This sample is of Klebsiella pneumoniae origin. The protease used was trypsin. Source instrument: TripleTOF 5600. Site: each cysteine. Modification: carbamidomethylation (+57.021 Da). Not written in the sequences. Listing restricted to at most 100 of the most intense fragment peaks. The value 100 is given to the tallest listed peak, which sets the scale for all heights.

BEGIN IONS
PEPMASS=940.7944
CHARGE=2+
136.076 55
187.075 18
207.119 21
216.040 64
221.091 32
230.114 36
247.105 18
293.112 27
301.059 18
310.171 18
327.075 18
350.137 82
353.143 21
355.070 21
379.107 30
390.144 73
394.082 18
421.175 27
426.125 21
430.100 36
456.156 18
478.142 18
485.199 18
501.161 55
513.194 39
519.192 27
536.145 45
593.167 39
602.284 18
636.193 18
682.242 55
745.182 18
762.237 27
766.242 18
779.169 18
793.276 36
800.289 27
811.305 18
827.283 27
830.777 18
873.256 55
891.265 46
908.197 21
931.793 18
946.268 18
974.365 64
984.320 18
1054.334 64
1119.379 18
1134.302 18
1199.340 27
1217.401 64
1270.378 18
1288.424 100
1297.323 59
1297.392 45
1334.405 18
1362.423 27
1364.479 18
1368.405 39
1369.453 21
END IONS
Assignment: Y[Phospho]GEYAYY[Phospho]EYEY[Phospho]K (low) / Y[Phospho]GEYAYYEY[Phospho]EY[Phospho]K (very low) / Y[Phospho]GEYAY[Phospho]YEYEY[Phospho]K (very low)
Peak labels, taking the likeliest candidate:
1288.424,y8
350.137,GEY internal
390.144,y2
216.040,a1
1054.334,y6
1217.401,y7
136.076,imm. Y
682.242,y4
536.145,YY[Phospho]E internal
593.167,b4
430.100,b3
793.276,y5-H2O
1199.340,b8
421.175,GEYA internal
519.192,y3
1362.423,b9
1334.405,a9
301.059,b2
478.142,AYY[Phospho] internal
636.193,y8-NH3^2+
811.305,y5
931.793,p-H2O^2+